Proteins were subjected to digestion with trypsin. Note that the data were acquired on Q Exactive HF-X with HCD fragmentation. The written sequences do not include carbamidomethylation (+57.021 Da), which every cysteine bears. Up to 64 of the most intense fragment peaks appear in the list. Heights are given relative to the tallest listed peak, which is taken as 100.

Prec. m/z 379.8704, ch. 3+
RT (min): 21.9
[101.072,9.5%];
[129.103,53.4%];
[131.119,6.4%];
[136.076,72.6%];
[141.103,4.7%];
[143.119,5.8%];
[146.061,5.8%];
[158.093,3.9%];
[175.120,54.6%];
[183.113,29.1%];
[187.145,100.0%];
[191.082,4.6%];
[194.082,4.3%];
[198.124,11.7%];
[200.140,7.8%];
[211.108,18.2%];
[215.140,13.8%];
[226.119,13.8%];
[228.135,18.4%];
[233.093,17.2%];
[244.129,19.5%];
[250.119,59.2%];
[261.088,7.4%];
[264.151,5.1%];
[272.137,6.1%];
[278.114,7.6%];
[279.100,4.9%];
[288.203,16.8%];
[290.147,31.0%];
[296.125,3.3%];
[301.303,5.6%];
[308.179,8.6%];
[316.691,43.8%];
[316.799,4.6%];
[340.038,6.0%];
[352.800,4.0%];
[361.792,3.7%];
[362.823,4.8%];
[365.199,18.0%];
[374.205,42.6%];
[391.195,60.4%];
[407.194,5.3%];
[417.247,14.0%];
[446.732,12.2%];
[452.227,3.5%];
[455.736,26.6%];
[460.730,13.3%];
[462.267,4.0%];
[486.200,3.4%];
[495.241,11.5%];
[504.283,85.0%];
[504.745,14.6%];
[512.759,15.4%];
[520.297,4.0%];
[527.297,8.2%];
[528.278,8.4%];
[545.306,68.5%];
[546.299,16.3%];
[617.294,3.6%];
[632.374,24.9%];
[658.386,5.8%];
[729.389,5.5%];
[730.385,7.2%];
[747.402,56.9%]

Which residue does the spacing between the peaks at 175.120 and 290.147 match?
The gap comes to 115.027. The residue that fits is aspartate (D), residue mass 115.027.

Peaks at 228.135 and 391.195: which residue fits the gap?
The gap equals 163.060 and corresponds to tyrosine (Y), which has a residue mass of 163.063.

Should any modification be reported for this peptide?
Yes (deamidation on N4).

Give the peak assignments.
* 175.120 = y1 +R
* 290.147 = y2 +D
* 504.283 = y4 +LT
* 632.374 = y5 +K
* 316.691 = y5 2+
* 455.736 = y7 2+ +YN[Deamidated]
* 512.759 = y8 2+ +N
* 228.135 = b2 +LN
* 391.195 = b3 +Y
* 747.402 = b6 +N[Deamidated]KL
* 374.205 = b6 2+
* 158.093 = y1-NH3
* 272.137 = y2-H2O
* 244.129 = y4-NH3 2+
* 308.179 = y5-NH3 2+
* 446.732 = y7-H2O 2+
* 211.108 = b2-NH3
* 617.294 = b5-NH3
* 729.389 = b6-H2O
* 730.385 = b6-NH3
* 365.199 = b6-H2O 2+
* 200.140 = a2
* 187.145 = internal LT-CO
* 215.140 = internal LT
* 250.119 = internal NY-CO
* 278.114 = internal NY
* 279.100 = internal YN[Deamidated]
* 407.194 = internal YN[Deamidated]K
* 136.076 = immonium Y

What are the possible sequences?
LNYN[Deamidated]KLTDR
Assignment confidence: 99%